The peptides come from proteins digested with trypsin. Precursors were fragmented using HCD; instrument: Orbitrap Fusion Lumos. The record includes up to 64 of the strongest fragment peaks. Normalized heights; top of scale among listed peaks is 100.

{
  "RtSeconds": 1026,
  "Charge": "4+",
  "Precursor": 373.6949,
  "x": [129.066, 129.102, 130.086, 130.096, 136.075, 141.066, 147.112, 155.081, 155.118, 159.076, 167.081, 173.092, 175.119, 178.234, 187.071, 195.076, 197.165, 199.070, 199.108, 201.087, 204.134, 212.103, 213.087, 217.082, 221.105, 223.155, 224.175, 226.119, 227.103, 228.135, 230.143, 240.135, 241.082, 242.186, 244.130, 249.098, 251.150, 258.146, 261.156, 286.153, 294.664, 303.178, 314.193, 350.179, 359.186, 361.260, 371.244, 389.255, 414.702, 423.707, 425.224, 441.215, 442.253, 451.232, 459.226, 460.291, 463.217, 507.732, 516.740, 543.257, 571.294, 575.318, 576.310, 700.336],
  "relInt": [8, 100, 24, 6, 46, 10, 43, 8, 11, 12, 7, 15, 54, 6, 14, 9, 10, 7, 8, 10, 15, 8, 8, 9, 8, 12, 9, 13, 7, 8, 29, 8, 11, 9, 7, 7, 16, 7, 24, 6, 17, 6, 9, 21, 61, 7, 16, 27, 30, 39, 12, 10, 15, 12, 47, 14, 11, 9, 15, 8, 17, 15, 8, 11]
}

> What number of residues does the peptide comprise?
Residue count: 12.

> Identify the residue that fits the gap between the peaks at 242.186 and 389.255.
The gap amounts to 147.069; the matching residue is phenylalanine (F) at residue mass 147.068.

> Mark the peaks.
| m/z | ion |
|---|---|
| 159.076 | AD-CO internal |
| 173.092 | AE-CO internal |
| 175.119 | y1 |
| 187.071 | AD internal |
| 201.087 | AE internal |
| 224.175 | b2-H2O |
| 230.143 | y3++ |
| 242.186 | b2 |
| 286.153 | y4-NH3++ |
| 294.664 | y4++ |
| 314.193 | y2-NH3 |
| 350.179 | y5-H2O++ |
| 359.186 | y5++ |
| 361.260 | a3 |
| 371.244 | b3-H2O |
| 389.255 | b3 |
| 414.702 | y6-H2O++ |
| 423.707 | y6++ |
| 442.253 | y3-NH3 |
| 459.226 | y7++ |
| 460.291 | b4 |
| 507.732 | y8-H2O++ |
| 516.740 | y8++ |
| 543.257 | y9-H2O++ |
| 571.294 | y4-NH3 |
| 575.318 | b5 |
| 700.336 | y5-NH3 |

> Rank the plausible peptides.
KLFADAEEEQRR (99%)

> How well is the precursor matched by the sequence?
Theoretical m/z = 373.6942, thus error = +1.8 ppm.

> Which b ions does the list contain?
b2, b3, b4 and b5.

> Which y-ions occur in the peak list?
y1, y3, y4, y5, y6, y7 and y8.

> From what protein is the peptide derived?
Vesicle-fusing ATPase (Nsf, P46460), residues 304 to 315.